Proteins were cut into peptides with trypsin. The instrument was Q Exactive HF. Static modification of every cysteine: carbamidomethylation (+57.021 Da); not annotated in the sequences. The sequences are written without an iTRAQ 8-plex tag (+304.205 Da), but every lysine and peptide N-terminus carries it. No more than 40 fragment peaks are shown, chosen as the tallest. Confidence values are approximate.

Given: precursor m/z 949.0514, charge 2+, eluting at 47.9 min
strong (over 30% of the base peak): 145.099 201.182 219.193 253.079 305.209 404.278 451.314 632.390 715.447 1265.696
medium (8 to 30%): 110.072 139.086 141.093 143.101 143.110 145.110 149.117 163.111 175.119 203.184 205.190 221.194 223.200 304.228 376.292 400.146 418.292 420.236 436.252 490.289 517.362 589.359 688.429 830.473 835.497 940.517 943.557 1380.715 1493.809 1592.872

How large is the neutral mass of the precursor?
The value is 1896.088 Da, the product of (m/z − 1.00728) and 2.

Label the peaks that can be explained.
110.072 is imm(H), 175.119 is y1, 404.278 is b1, 517.362 is b2, 632.390 is b3, 715.447 is y6, 830.473 is y7, 943.557 is y8, 1265.696 is y11, 1380.715 is y12, 1493.809 is y13

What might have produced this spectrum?
1) VLN[Deamidated]NAHLDVLNLTR - 99%